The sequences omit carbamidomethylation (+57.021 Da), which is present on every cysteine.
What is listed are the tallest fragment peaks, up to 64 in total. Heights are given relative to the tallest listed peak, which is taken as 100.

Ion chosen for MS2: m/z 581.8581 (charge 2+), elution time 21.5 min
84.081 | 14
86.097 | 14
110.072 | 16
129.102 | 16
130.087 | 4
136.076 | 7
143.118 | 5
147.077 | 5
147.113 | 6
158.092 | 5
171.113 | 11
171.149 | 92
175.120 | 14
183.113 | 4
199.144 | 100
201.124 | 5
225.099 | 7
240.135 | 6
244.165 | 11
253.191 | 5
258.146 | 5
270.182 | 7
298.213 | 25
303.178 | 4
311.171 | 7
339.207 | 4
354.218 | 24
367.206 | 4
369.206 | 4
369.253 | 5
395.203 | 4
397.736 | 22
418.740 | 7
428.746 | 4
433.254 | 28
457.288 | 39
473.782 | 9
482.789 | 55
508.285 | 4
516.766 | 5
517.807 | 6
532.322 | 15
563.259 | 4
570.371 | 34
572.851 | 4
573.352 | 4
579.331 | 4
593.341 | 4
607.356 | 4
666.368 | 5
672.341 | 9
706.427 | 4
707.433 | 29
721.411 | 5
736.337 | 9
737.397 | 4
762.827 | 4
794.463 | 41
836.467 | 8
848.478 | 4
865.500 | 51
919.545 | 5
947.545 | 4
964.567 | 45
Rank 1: VVVASHLGRPK (99%)
Molecular formula: C52H91N17O13 | Theoretical neutral mass: 1161.6982 Da | Precursor mass error: +2.9 ppm | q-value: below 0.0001 | Protein match: Phosphoglycerate kinase (pgk, A0ABY6I3F0) | Location: 55-65 | Organism: Streptomyces peucetius | Observed mass: 1161.702 Da
Fragment ions: 147.113 y1; 244.165 y2; 457.288 y4; 570.371 y5; 707.433 y6; 354.218 y6^2+; 794.463 y7; 397.736 y7^2+; 865.500 y8; 433.254 y8^2+; 964.567 y9; 482.789 y9^2+; 532.322 y10^2+; 199.144 b2; 298.213 b3; 369.253 b4; 593.341 b6; 706.427 b7; 919.545 b9; 129.102 y1-18; 130.087 y1-17; 848.478 y8-17; 947.545 y9-17; 473.782 y9-18^2+; 171.149 a2; 572.851 prec-18^2+; 143.118 internal-VA-28; 171.113 internal-VA; 225.099 internal-SH; 240.135 internal-VAS-18; 258.146 internal-VAS; 270.182 internal-VVA; 395.203 internal-VASH; 84.081 imm. K-17; 86.097 imm. L/I; 110.072 imm. H; 573.352 prec-18^2+ isotope

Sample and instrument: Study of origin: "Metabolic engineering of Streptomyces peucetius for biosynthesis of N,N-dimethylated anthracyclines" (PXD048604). Sample source (organism): Streptomyces peucetius subsp. caesius. The digest was prepared with trypsin. Note that the data were acquired on Q Exactive HF with HCD fragmentation.